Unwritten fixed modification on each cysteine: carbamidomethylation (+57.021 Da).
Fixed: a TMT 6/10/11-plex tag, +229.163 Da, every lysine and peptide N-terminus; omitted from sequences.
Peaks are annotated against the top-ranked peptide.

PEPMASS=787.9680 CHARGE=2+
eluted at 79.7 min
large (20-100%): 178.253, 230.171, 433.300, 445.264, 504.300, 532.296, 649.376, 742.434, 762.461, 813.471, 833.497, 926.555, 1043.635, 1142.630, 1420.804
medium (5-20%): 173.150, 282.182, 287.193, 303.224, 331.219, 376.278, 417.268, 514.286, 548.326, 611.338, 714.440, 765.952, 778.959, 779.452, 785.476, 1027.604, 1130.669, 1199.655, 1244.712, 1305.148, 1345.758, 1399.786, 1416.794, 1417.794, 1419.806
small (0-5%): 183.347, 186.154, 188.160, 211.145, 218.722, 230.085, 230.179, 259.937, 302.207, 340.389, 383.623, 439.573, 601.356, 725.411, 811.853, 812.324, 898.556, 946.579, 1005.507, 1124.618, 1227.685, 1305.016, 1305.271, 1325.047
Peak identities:
internal-PI	211.145
whole tag	230.171
internal-PIA	282.182
a1	303.224
b1	331.219
y1	376.278
a2	417.268
y2	433.300
b2	445.264
a3	504.300
b3-H2O	514.286
b3	532.296
y3	548.326
b4-H2O	611.338
y4	649.376
a5	714.440
b5-NH3	725.411
b5	742.434
y5	762.461
precursor-H2O^2	778.959
precursor-NH3^2	779.452
a6	785.476
b6	813.471
y6	833.497
a7	898.556
b7	926.555
y7	946.579
b8	1027.604
y8	1043.635
b9-H2O	1124.618
y9	1130.669
b9	1142.630
b10	1199.655
y10-NH3	1227.685
y10	1244.712
Candidates, best first: {"TNSPIALTDGK": "99%"}
Modified residues: only the fixed ones; Explained intensity: 74%; Bonds covered: 10 of 10; Species: Desulfitobacterium hafniense; Neutral mass: 1573.921 Da; Termini: one end was not made by the enzyme

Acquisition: Sample species: Desulfitobacterium hafniense DCB-2. Recorded for this sample: strain: DCB-2; material: cells; extract: OFF-Gel peptide fraction; fraction: 08. For digestion, trypsin was used. Acquired on Orbitrap Fusion Lumos with HCD.